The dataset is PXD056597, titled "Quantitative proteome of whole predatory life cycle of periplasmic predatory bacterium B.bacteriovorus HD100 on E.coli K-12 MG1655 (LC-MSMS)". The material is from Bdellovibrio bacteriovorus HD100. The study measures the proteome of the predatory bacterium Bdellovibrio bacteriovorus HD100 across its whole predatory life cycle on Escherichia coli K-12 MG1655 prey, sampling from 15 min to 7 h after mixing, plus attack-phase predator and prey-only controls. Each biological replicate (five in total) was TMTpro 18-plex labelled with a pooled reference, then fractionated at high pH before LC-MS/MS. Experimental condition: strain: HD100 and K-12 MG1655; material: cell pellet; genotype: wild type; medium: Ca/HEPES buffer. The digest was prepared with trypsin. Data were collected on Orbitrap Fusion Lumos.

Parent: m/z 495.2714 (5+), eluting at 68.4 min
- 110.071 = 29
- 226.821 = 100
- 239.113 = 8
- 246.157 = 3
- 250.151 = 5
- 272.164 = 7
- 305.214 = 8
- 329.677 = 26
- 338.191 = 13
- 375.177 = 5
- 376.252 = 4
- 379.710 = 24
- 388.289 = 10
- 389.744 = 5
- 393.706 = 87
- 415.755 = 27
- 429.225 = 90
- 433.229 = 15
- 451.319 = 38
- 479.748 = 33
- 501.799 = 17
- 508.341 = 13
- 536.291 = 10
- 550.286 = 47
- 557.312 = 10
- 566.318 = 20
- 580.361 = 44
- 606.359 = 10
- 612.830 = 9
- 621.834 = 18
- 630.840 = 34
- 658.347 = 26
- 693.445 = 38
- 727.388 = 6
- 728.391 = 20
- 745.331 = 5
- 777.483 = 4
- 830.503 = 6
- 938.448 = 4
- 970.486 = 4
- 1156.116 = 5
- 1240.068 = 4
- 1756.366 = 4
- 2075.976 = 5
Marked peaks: 451.319 y1, 580.361 y2, 693.445 y3, 830.503 y4, 415.755 y4^2, 501.799 y6^2, 566.318 y7^2, 630.840 y8^2, 272.164 b2^2, 658.347 b3, 329.677 b3^2, 393.706 b4^2, 429.225 b5^2, 550.286 b7^2, 557.312 y7-H2O^2, 621.834 y8-H2O^2, 239.113 int TH, 110.071 imm H, 305.214 tag ion
Call: [+304.2071]-THDQAELIEEATHLEK[+304.2071] (confident)
PTMs: a TMTpro tag on the N-terminus and a TMTpro tag on K16
Theoretical neutral mass: 2471.3153 Da
Precursor mass error: +2.1 ppm
Matched intensity: 64%
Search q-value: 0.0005